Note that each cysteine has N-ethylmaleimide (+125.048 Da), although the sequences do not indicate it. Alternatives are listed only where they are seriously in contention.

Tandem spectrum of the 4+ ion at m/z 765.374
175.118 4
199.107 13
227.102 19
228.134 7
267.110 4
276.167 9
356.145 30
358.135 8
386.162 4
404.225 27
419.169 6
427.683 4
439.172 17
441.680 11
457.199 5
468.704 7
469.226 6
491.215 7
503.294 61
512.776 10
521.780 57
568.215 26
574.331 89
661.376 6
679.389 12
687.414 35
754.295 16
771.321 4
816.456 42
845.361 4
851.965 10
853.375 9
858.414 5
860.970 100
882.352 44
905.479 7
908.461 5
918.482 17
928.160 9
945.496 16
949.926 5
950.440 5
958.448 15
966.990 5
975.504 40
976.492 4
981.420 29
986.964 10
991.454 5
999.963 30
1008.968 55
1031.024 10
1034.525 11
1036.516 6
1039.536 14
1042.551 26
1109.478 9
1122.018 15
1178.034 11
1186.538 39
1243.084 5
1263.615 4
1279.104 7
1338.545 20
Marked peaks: 175.118 (y1 +R), 276.167 (y2 +T), 404.225 (y3 +Q), 503.294 (y4 +V), 574.331 (y5 +A), 687.414 (y6 +L), 816.456 (y7 +E), 945.496 (y8 +E), 1042.551 (y9 +P), 521.780 (y9²⁺), 860.970 (y15²⁺), 918.482 (y16²⁺ +D), 975.504 (y17²⁺ +N), 1039.536 (y18²⁺ +Q), 439.172 (b3 +DWH), 568.215 (b4 +E), 754.295 (b5 +W), 882.352 (b6 +Q), 441.680 (b6²⁺), 981.420 (b7 +V), 491.215 (b7²⁺), 1109.478 (b8 +Q), 1338.545 (b10 +ND), 853.375 (b13²⁺ +PNR), 958.448 (b15²⁺ +PL), 1008.968 (b16²⁺ +T), 1122.018 (b18²⁺ +PE), 1186.538 (b19²⁺ +E), 1243.084 (b20²⁺ +L), 512.776 (y9-H2O²⁺), 851.965 (y15-H2O²⁺), 966.990 (y17-NH3²⁺), 1031.024 (y18-NH3²⁺), 949.926 (b15-NH3²⁺), 999.963 (b16-H2O²⁺), 1178.034 (b19-NH3²⁺), 199.107 (int(TP)), 227.102 (int(PE)), 228.134 (int(QV)), 267.110 (int(HE)), 356.145 (int(PEE)), 358.135 (int(QND)), 469.226 (int(PEEL)), 679.389 (int(PNRPLT))
Peptide call: DWHEWQVQNDPNRPLTPEELAVQTR, probability 0.99
Molecular formula: C134H200N40O43 | Calculated mass: 3057.4693 Da | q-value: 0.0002 | Neutral mass: 3057.467 Da | Residues whose order the peaks leave open: D1-H3, P11-R13, P14-L15

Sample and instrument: Species in the dataset: Yarrowia lipolytica and Rhodotorula toruloides. Digestion protease: trypsin. Peptides were fragmented with HCD.